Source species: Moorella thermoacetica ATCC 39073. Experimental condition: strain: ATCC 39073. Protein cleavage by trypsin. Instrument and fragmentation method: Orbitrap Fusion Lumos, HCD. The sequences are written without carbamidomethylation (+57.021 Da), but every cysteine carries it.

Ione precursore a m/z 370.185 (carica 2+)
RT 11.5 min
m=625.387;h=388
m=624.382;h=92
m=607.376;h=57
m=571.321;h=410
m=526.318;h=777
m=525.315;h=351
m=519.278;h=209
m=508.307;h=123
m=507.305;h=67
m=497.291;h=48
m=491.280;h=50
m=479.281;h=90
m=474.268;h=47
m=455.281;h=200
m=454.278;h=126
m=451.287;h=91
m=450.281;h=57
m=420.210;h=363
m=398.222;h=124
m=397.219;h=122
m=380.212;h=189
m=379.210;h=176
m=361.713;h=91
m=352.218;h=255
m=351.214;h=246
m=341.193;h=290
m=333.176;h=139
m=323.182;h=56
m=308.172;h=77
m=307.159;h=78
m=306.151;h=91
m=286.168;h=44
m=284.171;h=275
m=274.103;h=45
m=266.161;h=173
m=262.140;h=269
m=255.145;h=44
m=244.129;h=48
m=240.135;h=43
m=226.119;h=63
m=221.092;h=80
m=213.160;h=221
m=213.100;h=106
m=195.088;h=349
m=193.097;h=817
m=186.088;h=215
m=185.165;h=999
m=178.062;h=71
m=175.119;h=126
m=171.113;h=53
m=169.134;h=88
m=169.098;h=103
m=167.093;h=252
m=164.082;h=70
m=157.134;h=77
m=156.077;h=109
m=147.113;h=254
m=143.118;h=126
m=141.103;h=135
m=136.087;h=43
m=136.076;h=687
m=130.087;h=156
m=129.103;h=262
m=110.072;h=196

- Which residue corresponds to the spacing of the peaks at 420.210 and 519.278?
  Here the gap is 99.068, a match for valine (V) with its residue mass of 99.068.

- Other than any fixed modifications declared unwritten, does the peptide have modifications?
  Modifications to report: none.

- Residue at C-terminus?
  Lysine (K)

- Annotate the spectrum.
    147.113 y1 +K
  262.140 y2 +D
  333.176 y3 +A
  420.210 y4 +S
  519.278 y5 +V
  221.092 b2 +GY
  129.103 y1-18
  130.087 y1-17
  244.129 y2-18
  193.097 a2
  274.103 internal SAD
  136.076 Imm-Y

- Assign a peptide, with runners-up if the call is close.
  GYVSADK, high